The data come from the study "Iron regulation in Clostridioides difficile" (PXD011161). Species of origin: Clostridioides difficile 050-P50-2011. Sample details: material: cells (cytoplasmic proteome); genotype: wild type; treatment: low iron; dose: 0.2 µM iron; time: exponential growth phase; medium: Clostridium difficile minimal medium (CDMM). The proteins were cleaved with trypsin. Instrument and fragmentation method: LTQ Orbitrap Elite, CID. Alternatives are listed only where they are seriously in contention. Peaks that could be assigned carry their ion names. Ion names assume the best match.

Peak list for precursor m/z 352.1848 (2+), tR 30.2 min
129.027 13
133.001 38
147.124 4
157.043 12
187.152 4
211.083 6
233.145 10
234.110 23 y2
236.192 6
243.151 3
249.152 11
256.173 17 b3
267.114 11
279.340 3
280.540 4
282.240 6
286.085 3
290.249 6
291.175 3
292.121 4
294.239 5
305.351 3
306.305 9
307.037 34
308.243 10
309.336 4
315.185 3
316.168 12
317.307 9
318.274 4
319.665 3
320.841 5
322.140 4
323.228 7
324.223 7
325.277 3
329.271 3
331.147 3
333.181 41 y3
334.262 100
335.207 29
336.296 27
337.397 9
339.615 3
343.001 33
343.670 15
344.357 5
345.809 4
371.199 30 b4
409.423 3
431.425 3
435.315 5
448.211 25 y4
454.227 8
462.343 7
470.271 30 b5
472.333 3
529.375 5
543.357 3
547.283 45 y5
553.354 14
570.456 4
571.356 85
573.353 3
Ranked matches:
  GVVDVTN [0.98]
Theoretical neutral mass: 702.3548 Da
Precursor mass error: +0.3 ppm
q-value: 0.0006
Order taken from the database: G1-V2, T6-N7